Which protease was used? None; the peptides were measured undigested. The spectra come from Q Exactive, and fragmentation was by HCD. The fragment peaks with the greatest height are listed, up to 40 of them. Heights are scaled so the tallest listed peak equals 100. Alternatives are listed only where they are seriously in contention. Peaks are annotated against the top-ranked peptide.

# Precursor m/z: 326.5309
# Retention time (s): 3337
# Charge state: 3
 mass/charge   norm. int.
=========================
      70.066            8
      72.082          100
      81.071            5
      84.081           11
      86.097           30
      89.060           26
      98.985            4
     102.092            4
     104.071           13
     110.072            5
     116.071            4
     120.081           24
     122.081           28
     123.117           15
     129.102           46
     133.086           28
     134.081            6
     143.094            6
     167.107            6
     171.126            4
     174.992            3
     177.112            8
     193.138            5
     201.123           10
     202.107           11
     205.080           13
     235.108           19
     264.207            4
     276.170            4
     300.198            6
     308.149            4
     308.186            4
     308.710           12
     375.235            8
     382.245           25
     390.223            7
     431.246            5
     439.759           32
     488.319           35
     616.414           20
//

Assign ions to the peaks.
375.235 (y3), 488.319 (y4), 616.414 (y5), 308.710 (y5(2+)), 382.245 (y6(2+)), 439.759 (y7(2+)), 201.123 (y2-H2O), 300.198 (y5-NH3(2+)), 431.246 (y7-NH3(2+)), 276.170 (internal FK), 72.082 (Imm-V), 84.081 (Imm-K-NH3), 86.097 (Imm-L/I), 120.081 (Imm-F)

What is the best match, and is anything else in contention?
VDFKIRTV (high)